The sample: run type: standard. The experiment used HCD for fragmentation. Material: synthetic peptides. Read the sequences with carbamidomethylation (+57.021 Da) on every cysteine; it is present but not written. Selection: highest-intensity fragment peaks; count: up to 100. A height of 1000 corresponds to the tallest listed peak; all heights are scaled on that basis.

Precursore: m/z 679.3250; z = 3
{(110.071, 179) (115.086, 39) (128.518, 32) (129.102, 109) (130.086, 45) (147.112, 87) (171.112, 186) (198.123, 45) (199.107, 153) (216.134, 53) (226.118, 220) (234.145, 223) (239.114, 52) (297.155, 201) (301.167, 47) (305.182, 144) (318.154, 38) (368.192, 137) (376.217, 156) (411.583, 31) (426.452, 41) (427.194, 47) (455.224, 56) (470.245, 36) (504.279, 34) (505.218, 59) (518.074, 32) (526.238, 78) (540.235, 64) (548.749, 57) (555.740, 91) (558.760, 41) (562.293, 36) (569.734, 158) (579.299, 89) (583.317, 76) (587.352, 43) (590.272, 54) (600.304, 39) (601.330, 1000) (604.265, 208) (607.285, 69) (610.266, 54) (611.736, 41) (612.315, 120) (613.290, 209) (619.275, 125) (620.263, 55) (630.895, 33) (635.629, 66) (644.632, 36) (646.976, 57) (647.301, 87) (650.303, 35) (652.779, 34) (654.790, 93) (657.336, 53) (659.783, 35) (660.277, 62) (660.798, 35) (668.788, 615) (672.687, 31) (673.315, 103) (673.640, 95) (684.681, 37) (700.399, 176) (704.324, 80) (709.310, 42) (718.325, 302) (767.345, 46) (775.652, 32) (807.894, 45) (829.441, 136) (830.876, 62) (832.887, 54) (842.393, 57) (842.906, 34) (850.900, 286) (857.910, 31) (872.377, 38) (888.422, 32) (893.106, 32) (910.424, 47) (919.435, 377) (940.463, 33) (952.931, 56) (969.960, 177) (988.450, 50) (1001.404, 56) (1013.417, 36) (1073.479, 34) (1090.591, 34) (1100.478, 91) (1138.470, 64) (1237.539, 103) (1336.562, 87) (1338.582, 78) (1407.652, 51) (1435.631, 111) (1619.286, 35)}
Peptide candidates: {"PTHSRPEGGCQEVPQAASK": "99%"}
Modified residues: only the fixed ones
Molecular formula: C83H134N28O30S
Calculated monoisotopic mass: 2034.9541 Da
Precursor error: -0.5 ppm
Explained intensity: 70%
Bonds covered: 14 of 18
Peak assignments:
147.112 y1
234.145 y2
305.182 y3
376.217 y4
504.279 y5
601.330 y6
301.167 y6++
700.399 y7
829.441 y8
850.900 y16++
613.290 y17+++
969.960 y18++
646.976 y18+++
199.107 b2
579.299 b5
919.435 b9
540.235 b10++
604.265 b11++
1336.562 b12
668.788 b12++
1435.631 b13
718.325 b13++
830.876 b15++
129.102 y1-H2O
130.086 y1-NH3
216.134 y2-H2O
583.317 y6-H2O
940.463 y9-NH3
470.245 y9-H2O++
607.285 y12-H2O++
842.393 y16-NH3++
910.424 y17-H2O++
318.154 b3-H2O
659.783 b12-H2O++
660.277 b12-NH3++
709.310 b13-H2O++
171.112 a2
673.315 prec-H2O+++
673.640 prec-NH3+++
198.123 internal PQ-CO
226.118 internal PQ
239.114 internal TH
297.155 internal PQA
368.192 internal PQAA
455.224 internal PQAAS
110.071 Imm-H